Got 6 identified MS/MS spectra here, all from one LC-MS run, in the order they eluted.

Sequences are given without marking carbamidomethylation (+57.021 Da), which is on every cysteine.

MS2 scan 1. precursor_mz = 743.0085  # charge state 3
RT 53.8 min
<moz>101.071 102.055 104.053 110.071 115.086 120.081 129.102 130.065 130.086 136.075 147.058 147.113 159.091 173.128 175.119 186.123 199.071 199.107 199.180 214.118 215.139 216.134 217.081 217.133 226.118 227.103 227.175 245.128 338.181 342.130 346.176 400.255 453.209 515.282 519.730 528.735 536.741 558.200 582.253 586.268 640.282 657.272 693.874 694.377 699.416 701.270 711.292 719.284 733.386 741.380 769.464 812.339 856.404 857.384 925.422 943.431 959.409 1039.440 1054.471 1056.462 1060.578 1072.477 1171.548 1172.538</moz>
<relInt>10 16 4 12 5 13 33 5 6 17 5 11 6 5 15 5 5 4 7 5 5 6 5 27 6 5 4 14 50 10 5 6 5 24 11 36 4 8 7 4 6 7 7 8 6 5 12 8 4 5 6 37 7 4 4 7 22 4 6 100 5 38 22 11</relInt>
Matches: {"SKALDPEDSEVPFTEEDYR": "99%"}
Mods: none; Source protein: Adenylate kinase 7 (AK7, Q96M32); Species: Homo sapiens; Stretches of unproven order: S1-K2, A3-L4, P6-E7
What each peak is: 1056.462 = y8, 338.181 = y2, 1072.477 = b10, 812.339 = y6, 528.735 = y8^2, 217.133 = PF-28 internal, 515.282 = b5, 959.409 = y7, 1171.548 = b11, 136.075 = imm. Y, 102.055 = imm. E, 175.119 = y1, 245.128 = PF internal, 120.081 = imm. F, 711.292 = y5, 519.730 = y8-18^2, 342.130 = DPE internal, 719.284 = PFTEED internal, 558.200 = PEDSE internal, 943.431 = b9, 856.404 = b8, 657.272 = PEDSEV internal, 582.253 = y4, 216.134 = b2, 1054.471 = b10-18, 400.255 = b4, 199.071 = SE-18 internal, 453.209 = y3, 741.380 = b7, 227.103 = PE internal, 346.176 = PFT internal, 217.081 = SE internal, 925.422 = b9-18, 1039.440 = y8-17, 199.107 = b2-17, 536.741 = b10^2

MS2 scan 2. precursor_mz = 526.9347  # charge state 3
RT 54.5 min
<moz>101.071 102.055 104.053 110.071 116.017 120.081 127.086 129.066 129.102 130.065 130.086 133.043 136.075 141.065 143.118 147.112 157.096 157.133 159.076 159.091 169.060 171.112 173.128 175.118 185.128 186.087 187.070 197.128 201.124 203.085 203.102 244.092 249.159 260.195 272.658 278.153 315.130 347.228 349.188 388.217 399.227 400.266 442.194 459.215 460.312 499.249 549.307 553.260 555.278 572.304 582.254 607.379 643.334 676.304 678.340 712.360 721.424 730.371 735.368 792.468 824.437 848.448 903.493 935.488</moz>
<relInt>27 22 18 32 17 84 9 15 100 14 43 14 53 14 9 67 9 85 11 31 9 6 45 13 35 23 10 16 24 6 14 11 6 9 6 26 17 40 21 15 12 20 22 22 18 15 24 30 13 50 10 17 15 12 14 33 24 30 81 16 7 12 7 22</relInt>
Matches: {"KSENIASLGESLAMK at M+1": "90%"}
Mods: none; Source protein: Testis-specific gene 10 protein (TSGA10, Q9BZW7); Species: Homo sapiens; Stretches of unproven order: K1-N4, S11-L12
What each peak is: 129.102 = y1-18, 735.368 = y7, 147.112 = y1, 572.304 = b5, 130.086 = y1-17, 712.360 = b7-18, 730.371 = b7, 278.153 = y2, 549.307 = y5, 935.488 = y9, 102.055 = imm. E, 442.194 = b4-17, 459.215 = b4, 349.188 = y3, 104.053 = imm. M, 643.334 = b6, 678.340 = y6, 555.278 = b5-17, 848.448 = y8
Probably co-isolated: AIANECQANFISIK, charge 3, m/z 526.94; its peaks: 185.128 = b2, 260.195 = y2, 347.228 = y3, 460.312 = y4, 499.249 = b5, 607.379 = y5, 721.424 = y6

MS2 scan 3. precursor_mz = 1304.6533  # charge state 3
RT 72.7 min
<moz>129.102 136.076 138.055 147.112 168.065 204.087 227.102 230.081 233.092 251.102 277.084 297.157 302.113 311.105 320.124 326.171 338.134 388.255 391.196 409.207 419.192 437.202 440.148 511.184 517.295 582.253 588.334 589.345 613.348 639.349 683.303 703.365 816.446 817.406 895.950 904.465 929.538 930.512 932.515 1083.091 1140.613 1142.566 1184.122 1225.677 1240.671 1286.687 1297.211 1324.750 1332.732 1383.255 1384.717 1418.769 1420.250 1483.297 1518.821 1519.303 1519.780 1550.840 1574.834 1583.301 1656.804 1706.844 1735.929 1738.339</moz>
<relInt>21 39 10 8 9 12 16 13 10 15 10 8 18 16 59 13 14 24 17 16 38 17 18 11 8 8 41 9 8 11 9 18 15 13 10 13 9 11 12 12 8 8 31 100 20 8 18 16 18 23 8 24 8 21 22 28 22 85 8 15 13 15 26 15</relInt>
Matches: {"YSSVYM(ox)EAEATALLSDTSLKGQPEVPAQLLDAEGAIK": "99%"}
Mods: oxidation on M6; Source protein: Calcium-binding tyrosine phosphorylation-regulated protein (CABYR, O75952); Species: Homo sapiens; Stretches of unproven order: Y1-S2, Y5-M6, T17-L19, G21-Q22, P23-E24, P26-Q28, G34-I36
What each peak is: 1225.677 = y12, 1550.840 = y15, 320.124 = b3-18, 588.334 = y6, 136.076 = imm. Y, 419.192 = b4-18, 1184.122 = y23^2, 1735.929 = y17, 1418.769 = y28^2, 388.255 = y4, 1383.255 = y27^2, 1518.821 = y30^2, 1483.297 = y29^2, 129.102 = y1-18, 1240.671 = y24^2, 1332.732 = y26^2, 703.365 = y7, 1297.211 = y25^2, 440.148 = YM(ox)E internal, 437.202 = b4, 311.105 = YM(ox) internal, 227.102 = PE internal, 409.207 = a4, 1324.750 = y13, 251.102 = b2, 816.446 = y8, 1583.301 = y31^2, 338.134 = b3, 326.171 = PEV internal, 1083.091 = y21^2, 932.515 = y18^2, 511.184 = YM(ox)EA internal, 233.092 = b2-18, 277.084 = M(ox)E internal, 929.538 = y9, 683.303 = b6-64, 613.348 = y12^2, 582.253 = b5-18, 297.157 = PAQ internal, 1140.613 = y22^2, 147.112 = y1, 517.295 = y5, 1574.834 = y31-17^2

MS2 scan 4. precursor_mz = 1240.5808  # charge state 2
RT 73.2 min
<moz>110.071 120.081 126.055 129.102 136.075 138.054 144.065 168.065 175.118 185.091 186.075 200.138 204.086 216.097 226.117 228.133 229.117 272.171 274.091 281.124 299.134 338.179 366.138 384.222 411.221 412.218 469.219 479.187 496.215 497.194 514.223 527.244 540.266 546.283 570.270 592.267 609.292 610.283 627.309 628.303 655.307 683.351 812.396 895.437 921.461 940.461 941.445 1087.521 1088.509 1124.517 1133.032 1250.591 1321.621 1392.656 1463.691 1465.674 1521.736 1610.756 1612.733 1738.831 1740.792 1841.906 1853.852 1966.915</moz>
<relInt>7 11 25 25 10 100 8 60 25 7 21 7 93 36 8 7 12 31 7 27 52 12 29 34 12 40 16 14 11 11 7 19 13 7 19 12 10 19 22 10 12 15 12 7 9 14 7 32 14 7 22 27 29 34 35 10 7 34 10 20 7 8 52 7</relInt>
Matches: {"TNPSNIN(deam)QFAAAYFQELTMYR": "95%"}
Mods: deamidation on N7; Source protein: Calcium-binding tyrosine phosphorylation-regulated protein (CABYR, O75952); Species: Homo sapiens; Stretches of unproven order: T1-N2, P3-N5
What each peak is: 1853.852 = y15, 299.134 = NPS internal, 412.218 = PSNI internal, 216.097 = b2, 1463.691 = y12, 1610.756 = y13, 1392.656 = y11, 1087.521 = y8, 1321.621 = y10, 1250.591 = y9, 281.124 = NPS-18 internal, 175.118 = y1, 627.309 = b6, 1133.032 = y19^2, 1738.831 = y14, 527.244 = PSNIN(deam) internal, 610.283 = b6-17, 570.270 = y4, 469.219 = y3, 683.351 = y5, 1088.509 = b10, 940.461 = y7, 229.117 = IN(deam) internal, 812.396 = y6, 655.307 = PSNIN(deam)Q internal, 338.179 = y2, 497.194 = b5-17, 496.215 = b5-18, 120.081 = imm. F, 136.075 = imm. Y, 609.292 = b6-18, 514.223 = b5, 185.091 = PS internal, 1124.517 = y19-17^2, 200.138 = NI-28 internal, 1966.915 = y16, 228.133 = NI internal

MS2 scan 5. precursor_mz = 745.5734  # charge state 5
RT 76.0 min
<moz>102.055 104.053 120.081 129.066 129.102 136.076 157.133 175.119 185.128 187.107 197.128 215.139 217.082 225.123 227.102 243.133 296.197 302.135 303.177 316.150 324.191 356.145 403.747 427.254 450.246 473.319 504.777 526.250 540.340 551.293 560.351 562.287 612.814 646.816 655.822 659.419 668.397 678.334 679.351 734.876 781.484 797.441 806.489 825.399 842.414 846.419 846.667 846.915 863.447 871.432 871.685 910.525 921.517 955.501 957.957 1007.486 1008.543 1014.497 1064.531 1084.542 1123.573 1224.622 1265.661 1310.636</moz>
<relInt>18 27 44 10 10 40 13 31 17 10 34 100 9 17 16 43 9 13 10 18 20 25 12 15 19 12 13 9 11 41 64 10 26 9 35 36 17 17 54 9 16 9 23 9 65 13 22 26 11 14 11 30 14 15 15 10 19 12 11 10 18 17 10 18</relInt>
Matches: {"EIVSDLIDSCM(ox)KNLHNITGVLMTDSDFVSAVKR": "90%"}
Mods: oxidation on M11; Source protein: A-kinase anchor protein 4 (AKAP4, Q5JQC9); Species: Homo sapiens; Stretches of unproven order: E1-I2, V3-I17, T18-V20, A30-K32
What each peak is: 215.139 = a2, 560.351 = y5, 120.081 = imm. F, 243.133 = b2, 659.419 = y6, 175.119 = y1, 104.053 = imm. M, 612.814 = y11^2, 806.489 = y7, 324.191 = b3-18, 1008.543 = y9, 1123.573 = y10, 102.055 = a1, 316.150 = SDL internal, 1224.622 = y11, 225.123 = b2-18, 678.334 = y12^2, 921.517 = y8, 504.777 = y9^2, 302.135 = VSD internal, 473.319 = y4, 403.747 = y7^2, 863.447 = y16^2, 187.107 = VS internal, 562.287 = y10^2, 526.250 = b5-18, 217.082 = TD internal, 734.876 = y13^2

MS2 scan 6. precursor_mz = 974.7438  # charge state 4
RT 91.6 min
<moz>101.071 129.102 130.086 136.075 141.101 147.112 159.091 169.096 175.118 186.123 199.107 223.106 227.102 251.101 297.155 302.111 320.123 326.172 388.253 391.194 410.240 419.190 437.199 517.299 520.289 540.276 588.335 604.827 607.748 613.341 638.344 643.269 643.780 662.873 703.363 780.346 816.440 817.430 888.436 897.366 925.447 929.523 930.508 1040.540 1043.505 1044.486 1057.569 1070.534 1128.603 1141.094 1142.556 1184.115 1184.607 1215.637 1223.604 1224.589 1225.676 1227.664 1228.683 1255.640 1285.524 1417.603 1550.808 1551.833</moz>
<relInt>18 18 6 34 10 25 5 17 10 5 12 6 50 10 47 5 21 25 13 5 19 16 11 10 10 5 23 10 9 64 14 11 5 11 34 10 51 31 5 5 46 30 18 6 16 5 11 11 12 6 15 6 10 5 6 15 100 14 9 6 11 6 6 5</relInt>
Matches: {"YSSVYMEAEATALLSDTSLKGQPEVPAQLLDAEGAIK": "90%"}
Mods: none; Source protein: Calcium-binding tyrosine phosphorylation-regulated protein (CABYR, O75952); Species: Homo sapiens; Stretches of unproven order: Y1-S2, S3-V4, Y5-L14, S15-E24, P26-A27, G34-I36
What each peak is: 1225.676 = y12, 613.341 = y12^2, 816.440 = y8, 227.102 = PE internal, 297.155 = PAQ internal, 703.363 = y7, 136.075 = imm. Y, 929.523 = y9, 147.112 = y1, 326.172 = PEV internal, 588.335 = y6, 320.123 = b3-18, 410.240 = PAQL internal, 129.102 = y1-18, 101.071 = imm. Q, 169.096 = PA internal, 419.190 = b4-18, 638.344 = PAQLLD internal, 388.253 = y4, 199.107 = PE-28 internal, 437.199 = b4, 1285.524 = b12-18, 662.873 = y13^2, 1057.569 = y10, 517.299 = y5, 141.101 = PA-28 internal, 251.101 = b2, 1184.607 = y23^2 13C, 520.289 = y10-18^2, 604.827 = y12-17^2, 223.106 = a2, 1184.115 = y23^2, 130.086 = y1-17, 186.123 = KG internal

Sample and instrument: Species sampled: Homo sapiens. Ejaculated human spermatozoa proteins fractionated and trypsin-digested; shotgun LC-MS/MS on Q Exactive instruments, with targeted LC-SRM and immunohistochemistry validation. Sample conditions: material: ejaculated spermatozoa. Proteolysis was carried out with trypsin. These are HCD spectra.